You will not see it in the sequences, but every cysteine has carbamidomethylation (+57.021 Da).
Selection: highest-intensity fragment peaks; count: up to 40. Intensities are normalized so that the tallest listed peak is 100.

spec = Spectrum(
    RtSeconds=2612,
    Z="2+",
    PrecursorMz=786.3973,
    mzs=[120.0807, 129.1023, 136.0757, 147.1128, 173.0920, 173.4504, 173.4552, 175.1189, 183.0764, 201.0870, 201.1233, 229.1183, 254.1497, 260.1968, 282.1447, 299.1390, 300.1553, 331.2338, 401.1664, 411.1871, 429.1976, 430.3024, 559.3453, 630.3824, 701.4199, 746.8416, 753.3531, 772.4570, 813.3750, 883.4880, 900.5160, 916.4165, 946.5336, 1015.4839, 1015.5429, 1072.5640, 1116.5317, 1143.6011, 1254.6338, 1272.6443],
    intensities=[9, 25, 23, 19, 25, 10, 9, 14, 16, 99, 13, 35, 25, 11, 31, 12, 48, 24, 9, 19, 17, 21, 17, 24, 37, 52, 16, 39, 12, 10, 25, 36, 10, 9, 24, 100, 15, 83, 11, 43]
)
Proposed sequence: EAVEAGDQAAAEVALK
P(correct): 99%
Mods: none | Error: -2.4 ppm | Intensity explained: 76% | Protein match: Small ribosomal subunit protein bS20 (rpsT, A0AA86E156) | Residues: 37-52 | Order not fixed by the main ion series: E1-A2
Peak identities:
* 147.1128 = y1
* 260.1968 = y2
* 331.2338 = y3
* 430.3024 = y4
* 559.3453 = y5
* 630.3824 = y6
* 701.4199 = y7
* 772.4570 = y8
* 900.5160 = y9
* 1015.5429 = y10
* 1072.5640 = y11
* 1143.6011 = y12
* 1272.6443 = y13
* 201.0870 = b2
* 300.1553 = b3
* 429.1976 = b4
* 129.1023 = y1-H2O
* 883.4880 = y9-NH3
* 1254.6338 = y13-H2O
* 183.0764 = b2-H2O
* 282.1447 = b3-H2O
* 411.1871 = b4-H2O
* 173.0920 = a2
* 201.1233 = internal-VE-CO
* 229.1183 = internal-VE

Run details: Organisms in this study: Sulfurospirillum multivorans and Sulfurospirillum cavolei NBRC 109482. Sample details: material: cells; extract: crude extract, short SDS gel cleanup. Digestion: trypsin. Mass spectrometer Orbitrap Fusion, fragmentation HCD.